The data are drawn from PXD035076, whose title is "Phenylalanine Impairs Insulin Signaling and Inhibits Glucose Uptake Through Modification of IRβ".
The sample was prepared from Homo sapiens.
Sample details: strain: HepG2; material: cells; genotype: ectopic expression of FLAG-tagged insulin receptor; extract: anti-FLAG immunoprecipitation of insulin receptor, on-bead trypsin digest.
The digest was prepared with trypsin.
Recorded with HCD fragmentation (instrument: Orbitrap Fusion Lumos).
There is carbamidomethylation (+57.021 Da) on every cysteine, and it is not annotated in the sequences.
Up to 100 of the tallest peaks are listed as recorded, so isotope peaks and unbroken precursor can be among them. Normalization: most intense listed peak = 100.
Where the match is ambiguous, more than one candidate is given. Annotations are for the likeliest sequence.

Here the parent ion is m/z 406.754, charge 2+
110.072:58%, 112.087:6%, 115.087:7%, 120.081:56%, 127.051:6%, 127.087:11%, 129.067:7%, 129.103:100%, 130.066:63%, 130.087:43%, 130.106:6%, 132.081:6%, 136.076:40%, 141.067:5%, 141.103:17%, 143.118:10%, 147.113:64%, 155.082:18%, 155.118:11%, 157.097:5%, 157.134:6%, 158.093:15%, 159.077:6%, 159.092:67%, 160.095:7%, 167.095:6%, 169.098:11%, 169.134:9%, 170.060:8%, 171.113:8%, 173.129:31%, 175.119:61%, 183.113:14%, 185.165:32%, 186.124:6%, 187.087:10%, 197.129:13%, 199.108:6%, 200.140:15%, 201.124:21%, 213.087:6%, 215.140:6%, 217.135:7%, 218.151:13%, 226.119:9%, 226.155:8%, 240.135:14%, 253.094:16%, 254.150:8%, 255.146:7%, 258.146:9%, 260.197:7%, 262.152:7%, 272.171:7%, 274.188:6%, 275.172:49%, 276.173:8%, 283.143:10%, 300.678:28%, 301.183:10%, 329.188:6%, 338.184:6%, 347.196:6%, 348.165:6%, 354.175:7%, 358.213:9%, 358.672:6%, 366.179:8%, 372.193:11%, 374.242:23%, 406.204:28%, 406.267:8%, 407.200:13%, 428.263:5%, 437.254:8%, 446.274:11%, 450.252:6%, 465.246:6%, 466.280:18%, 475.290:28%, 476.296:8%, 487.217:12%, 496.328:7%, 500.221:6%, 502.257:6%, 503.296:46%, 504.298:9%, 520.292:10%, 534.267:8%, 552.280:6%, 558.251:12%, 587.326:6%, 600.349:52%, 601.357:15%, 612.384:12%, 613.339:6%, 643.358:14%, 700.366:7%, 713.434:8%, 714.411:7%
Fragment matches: {"112.09": "imm. R-NH3", "158.09": "y1-NH3", "173.13": "a2", "175.12": "y1", "183.11": "b2-H2O", "201.12": "b2", "254.15": "b3-H2O", "255.15": "y2-NH3", "272.17": "y2", "428.26": "y4", "612.38": "y6", "713.43": "y7"}
Candidate sequences:
1) VTALVGPR (90%)
2) VIPGVATR (5%)
Chemical formula: C36H65N11O10
Matched intensity: 12%
Source protein: Leukemia inhibitory factor receptor (LIFR, P42702)
Location: 358-365
Precursor neutral mass: 811.493 Da
Likely co-fragmented peptide: GDKADAWTVGAK/3 at m/z 406.88, with y1 147.11, y2 218.15, y3 275.17, y4 374.24, y5 475.29, b5 487.22, b6 558.25